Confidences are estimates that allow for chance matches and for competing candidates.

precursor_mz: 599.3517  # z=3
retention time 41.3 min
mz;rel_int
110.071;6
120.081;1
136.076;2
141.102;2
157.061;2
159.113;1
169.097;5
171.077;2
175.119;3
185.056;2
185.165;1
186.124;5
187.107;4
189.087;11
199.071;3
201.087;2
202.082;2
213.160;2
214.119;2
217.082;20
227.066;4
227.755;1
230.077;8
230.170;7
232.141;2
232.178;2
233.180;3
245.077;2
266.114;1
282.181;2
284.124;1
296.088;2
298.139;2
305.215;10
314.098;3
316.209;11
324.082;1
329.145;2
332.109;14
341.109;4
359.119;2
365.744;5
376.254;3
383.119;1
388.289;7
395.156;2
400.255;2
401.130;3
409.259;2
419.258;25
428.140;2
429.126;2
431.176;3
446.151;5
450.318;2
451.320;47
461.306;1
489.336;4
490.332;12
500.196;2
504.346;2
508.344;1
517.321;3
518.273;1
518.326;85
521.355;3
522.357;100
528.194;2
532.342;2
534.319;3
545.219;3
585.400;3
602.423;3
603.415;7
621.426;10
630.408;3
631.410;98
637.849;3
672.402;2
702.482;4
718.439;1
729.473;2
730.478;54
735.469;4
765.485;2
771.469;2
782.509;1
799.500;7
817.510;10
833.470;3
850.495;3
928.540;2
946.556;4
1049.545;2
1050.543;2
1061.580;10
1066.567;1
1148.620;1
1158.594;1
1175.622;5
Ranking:
1) [TMTpro]-NVLVSEDNVAK[TMTpro], firm, 99%
Modified residues: a TMTpro tag on the N-terminus and a TMTpro tag on K11 | Mass error: -0.2 ppm | Share of listed intensity explained: 82% | Cleavages seen: 10 of 10 | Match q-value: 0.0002 | Source protein: Tyrosine-protein kinase CSK (CSK, P41240) | Protein positions: 319-329 | Species: Homo sapiens | Residues the ladder does not order: none
Identified fragments:
m/z 159.113: int VS-CO
m/z 169.097: int VS-H2O
m/z 185.165: int VL-CO
m/z 186.124: int NV-CO
m/z 187.107: int VS
m/z 189.087: int SE-CO
m/z 199.071: int SE-H2O
m/z 202.082: int DN-CO
m/z 213.160: int VL
m/z 214.119: int NV
m/z 217.082: int SE
m/z 227.066: int ED-H2O
m/z 230.077: int DN
m/z 245.077: int ED
m/z 305.215: tag ion
m/z 314.098: int SED-H2O
m/z 329.145: int DNV
m/z 332.109: int SED
m/z 341.109: int EDN-H2O
m/z 359.119: int EDN
m/z 419.258: b1
m/z 431.176: int VSED
m/z 446.151: int SEDN
m/z 451.320: y1
m/z 490.332: a2
m/z 504.346: y2-H2O
m/z 518.326: b2
m/z 522.357: y2
m/z 603.415: a3
m/z 621.426: y3
m/z 631.410: b3
m/z 702.482: a4
m/z 718.439: y4-NH3
m/z 730.478: b4
m/z 735.469: y4
m/z 799.500: b5-H2O
m/z 817.510: b5
m/z 833.470: y5-NH3
m/z 850.495: y5
m/z 928.540: b6-H2O
m/z 946.556: b6
m/z 1049.545: y7-NH3
m/z 1050.543: y7-NH3 M+1
m/z 1061.580: b7
m/z 1066.567: y7
m/z 1148.620: y8-NH3
m/z 1158.594: b8-NH3
m/z 1175.622: b8

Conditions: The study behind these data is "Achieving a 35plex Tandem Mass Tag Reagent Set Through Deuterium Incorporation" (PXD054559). The sample originates from Homo sapiens. Peptides were generated by digestion with trypsin. Fragmentation mode: HCD.